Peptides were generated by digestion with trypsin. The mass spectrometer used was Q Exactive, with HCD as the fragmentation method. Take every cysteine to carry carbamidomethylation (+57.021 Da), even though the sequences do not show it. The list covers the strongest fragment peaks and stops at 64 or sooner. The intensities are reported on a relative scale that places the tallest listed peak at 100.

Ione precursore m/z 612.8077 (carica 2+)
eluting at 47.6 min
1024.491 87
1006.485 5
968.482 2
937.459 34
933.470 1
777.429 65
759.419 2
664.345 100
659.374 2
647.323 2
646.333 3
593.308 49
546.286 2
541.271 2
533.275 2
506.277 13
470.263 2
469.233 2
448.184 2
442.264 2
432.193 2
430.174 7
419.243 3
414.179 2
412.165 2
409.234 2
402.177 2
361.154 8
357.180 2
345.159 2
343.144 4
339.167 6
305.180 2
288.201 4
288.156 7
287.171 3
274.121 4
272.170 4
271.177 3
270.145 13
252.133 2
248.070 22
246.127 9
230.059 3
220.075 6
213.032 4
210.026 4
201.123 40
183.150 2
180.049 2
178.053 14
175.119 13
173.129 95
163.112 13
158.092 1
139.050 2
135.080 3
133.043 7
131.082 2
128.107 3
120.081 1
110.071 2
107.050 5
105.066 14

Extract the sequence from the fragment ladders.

Taking the precursor at m/z 612.8077 with its charge of 2+, we get a neutral mass of 1223.601 Da.

For the y series, read from the C-terminus and start from water plus a proton (19.018):
y1 175.119: +156.101 = R
y2 288.201: +113.082 = L/I
y3 419.243: +131.042 = M
y4 506.277: +87.034 = S
y5 593.308: +87.031 = S
y6 664.345: +71.037 = A
y7 777.429: +113.084 = L/I
y8 937.459: +160.030 = C(+57.02)
y9 1024.491: +87.032 = S
From the end of the y ladder to the whole peptide (MH+): 200.12 = a gap consistent with L/I + S, or T + V

Reading the b ions from the N-terminus, with a proton (1.007) as the start:
b2 201.123: +200.116 = a gap consistent with L/I + S, or T + V
b3 288.156: +87.033 = S
b4 448.184: +160.028 = C(+57.02)

So far the sequence reads <200.116>SCLASSMLR, with masses in place of the unread parts. Leu and Ile weigh the same, so both are written L.

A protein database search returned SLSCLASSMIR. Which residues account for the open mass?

Gap 200.116 -> SL (200.116)
Its calculated mass is 1223.600 Da, and the precursor gives 1223.601.

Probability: 0.99
Peak annotations: y(1) +R 175.12; y(2) +I 288.20; y(3) +M 419.24; y(4) +S 506.28; y(5) +S 593.31; y(6) +A 664.35; y(7) +L 777.43; y(8) +C 937.46; y(8)^2 469.23; y(9) +S 1024.49; b(2) +SL 201.12; b(3) +S 288.16; b(4) +C 448.18; y(1)-17 158.09; y(2)-17 271.18; y(6)-18 646.33; y(6)-17 647.32; y(7)-18 759.42; y(9)-18 1006.49; b(3)-18 270.15; b(4)-18 430.17; a(2) 173.13; internal SC-28 220.08; internal SC-18 230.06; internal CL-28 246.13; internal SC 248.07; internal CL 274.12; internal LSC-18 343.14; internal CLA 345.16; internal LSC 361.15; internal SCLA 432.19; imm(C(cam)) 133.04